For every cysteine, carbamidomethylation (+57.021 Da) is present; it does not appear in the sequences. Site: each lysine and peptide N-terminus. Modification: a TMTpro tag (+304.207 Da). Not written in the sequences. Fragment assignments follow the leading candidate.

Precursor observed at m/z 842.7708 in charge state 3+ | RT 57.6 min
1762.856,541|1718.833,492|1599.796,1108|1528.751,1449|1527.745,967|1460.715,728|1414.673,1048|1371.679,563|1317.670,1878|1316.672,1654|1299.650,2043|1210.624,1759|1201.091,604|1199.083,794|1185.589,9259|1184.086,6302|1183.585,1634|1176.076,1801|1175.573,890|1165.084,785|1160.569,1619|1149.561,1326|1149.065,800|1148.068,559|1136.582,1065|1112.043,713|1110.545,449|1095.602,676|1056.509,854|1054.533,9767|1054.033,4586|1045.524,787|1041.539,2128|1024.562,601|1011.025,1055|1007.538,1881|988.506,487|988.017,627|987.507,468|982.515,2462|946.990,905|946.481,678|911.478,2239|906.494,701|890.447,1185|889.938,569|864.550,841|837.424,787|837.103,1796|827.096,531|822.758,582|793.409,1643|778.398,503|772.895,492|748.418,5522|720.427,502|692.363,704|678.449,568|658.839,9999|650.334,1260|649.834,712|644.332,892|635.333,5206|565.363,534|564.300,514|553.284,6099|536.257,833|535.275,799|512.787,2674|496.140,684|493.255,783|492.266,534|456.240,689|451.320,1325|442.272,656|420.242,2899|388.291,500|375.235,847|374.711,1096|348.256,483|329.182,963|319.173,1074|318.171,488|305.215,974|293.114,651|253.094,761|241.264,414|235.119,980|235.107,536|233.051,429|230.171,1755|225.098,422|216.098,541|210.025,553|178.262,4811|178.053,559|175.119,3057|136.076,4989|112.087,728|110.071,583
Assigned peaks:
Imm-H	110.071
Imm-R-17	112.087
Imm-Y	136.076
y1	175.119
int SQ	216.098
int HS	225.098
int YA	235.107
int PH	235.119
int YE	293.114
intact tag	305.215
y3	319.173
int SQL	329.182
b1	420.242
int TRPH	492.266
y9^2	512.787
y5-18	535.275
y5-17	536.257
y5	553.284
b3	635.333
y11-18^2	649.834
y11^2	658.839
y6-17	692.363
b4	748.418
y13^2	772.895
y7-17	793.409
y15^2	889.938
y15^2 M+1	890.447
y8-17	906.494
b5	911.478
y16^2	946.481
y16^2 M+1	946.990
b6	982.515
b14^2	987.507
y9-17	1007.538
y9	1024.562
y18-17^2	1045.524
y18^2	1054.033
y18^2 M+1	1054.533
b7	1095.602
y10-17	1136.582
b8	1210.624
y11-17	1299.650
y11	1316.672
y11 M+1	1317.670
y12-17	1414.673
y13-17	1527.745
y13-17 M+1	1528.751
Suggested sequence: DSQLYALDYETLTRPHSGR
Reliability: confident
Elemental formula: C104[13C]7H173N29[15N]2O36
Theoretical neutral mass: 2525.2835 Da
Explained intensity: 60%
Backbone bonds with an ion: 11 of 18
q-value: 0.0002
Neutral mass: 2525.291 Da
Order not shown by the fragments: S2-Q3, Y9-E10, T11-R14, P15-H16, S17-G18

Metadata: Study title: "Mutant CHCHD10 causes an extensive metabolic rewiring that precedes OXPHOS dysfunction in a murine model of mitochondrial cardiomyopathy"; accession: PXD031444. The analysed material came from Mus musculus. Conditions of this sample: material: heart. For digestion, trypsin was used. Instrument used: Orbitrap Fusion Lumos. Fragmentation used: HCD.